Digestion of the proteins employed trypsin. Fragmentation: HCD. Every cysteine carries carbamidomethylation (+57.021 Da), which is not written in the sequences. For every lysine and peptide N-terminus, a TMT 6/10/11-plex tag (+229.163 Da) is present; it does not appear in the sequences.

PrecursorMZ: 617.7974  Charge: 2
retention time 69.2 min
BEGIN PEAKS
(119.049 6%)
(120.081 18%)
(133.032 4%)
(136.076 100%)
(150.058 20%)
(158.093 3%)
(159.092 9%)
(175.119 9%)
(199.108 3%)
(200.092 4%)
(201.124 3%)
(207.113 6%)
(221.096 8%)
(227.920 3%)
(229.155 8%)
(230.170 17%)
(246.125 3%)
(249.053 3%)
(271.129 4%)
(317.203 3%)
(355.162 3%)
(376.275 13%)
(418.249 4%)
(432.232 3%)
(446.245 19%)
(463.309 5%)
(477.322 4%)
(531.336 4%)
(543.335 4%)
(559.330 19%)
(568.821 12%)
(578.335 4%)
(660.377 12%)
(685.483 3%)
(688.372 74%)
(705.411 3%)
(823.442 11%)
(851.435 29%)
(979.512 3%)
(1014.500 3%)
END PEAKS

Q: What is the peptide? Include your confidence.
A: {"SEIEYYAM": "99%"}

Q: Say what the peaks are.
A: Imm-Y (136.076), y1 (150.058), y2 (221.096), tag ion (230.170), b1 (317.203), a2 (418.249), b2 (446.245), a3 (531.336), b3 (559.330), a4 (660.377), b4 (688.372), a5 (823.442), b5 (851.435), b6 (1014.500)

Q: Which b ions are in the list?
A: b1, b2, b3, b4, b5 and b6.

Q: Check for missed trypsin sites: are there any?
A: Zero.

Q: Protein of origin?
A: Large ribosomal subunit protein eL30 (RPL30, P62888), residues 58 to 65.

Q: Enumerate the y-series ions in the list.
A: y1 and y2.